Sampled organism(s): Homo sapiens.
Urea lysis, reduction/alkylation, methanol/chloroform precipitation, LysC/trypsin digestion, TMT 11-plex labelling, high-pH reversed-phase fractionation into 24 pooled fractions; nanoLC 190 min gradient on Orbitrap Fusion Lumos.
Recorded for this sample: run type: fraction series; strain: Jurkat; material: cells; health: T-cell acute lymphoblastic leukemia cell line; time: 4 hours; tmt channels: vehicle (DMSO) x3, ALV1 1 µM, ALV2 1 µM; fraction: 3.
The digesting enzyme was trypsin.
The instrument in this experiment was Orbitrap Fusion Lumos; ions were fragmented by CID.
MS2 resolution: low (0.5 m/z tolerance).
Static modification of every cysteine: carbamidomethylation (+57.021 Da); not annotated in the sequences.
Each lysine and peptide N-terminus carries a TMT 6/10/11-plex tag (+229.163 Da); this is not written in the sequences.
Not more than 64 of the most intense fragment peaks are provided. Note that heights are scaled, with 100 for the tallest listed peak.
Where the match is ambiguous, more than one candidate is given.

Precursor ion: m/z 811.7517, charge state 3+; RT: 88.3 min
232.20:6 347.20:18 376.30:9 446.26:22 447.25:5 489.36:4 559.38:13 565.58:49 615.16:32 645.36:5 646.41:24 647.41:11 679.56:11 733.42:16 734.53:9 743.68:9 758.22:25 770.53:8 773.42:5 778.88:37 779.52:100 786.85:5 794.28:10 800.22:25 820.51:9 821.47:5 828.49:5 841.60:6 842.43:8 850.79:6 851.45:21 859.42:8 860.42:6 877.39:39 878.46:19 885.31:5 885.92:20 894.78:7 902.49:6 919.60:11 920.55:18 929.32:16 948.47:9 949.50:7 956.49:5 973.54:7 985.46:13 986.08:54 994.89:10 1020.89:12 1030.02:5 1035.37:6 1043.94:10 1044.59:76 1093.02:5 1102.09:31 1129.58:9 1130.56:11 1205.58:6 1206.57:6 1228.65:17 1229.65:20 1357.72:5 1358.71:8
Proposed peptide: SSLQQENLVEQAGSSSLVN(deam)GR, 0.90
Mods: deamidation on N19; Chemical formula: C97[13C]4H170N29[15N]O39; Precursor mass error: -0.5 ppm; Backbone bonds with an ion: 16 of 20; Protein: MICAL-like protein 1 (MICALL1, Q8N3F8); Residues: 323-343; Species: Homo sapiens; Measured neutral mass: 2432.233 Da
Identified fragments: 232.20 y2, 347.20 y3, 376.30 a2, 446.26 y4, 447.25 y4+i, 489.36 a3, 559.38 y5, 565.58 b8^2, 615.16 b9^2, 645.36 b4, 646.41 y6, 647.41 y6+i, 679.56 b10^2, 733.42 y7, 734.53 y7+i, 743.68 b11^2, 773.42 b5, 778.88 b12^2, 820.51 y8, 821.47 y8+i, 859.42 y9-H2O, 877.39 y9, 878.46 y9+i, 902.49 b6, 948.47 y10, 985.46 b17-H2O^2, 994.89 b17^2, 1043.94 b18^2, 1129.58 b8, 1130.56 b20^2, 1205.58 y12, 1206.57 y12+i, 1228.65 b9, 1357.72 b10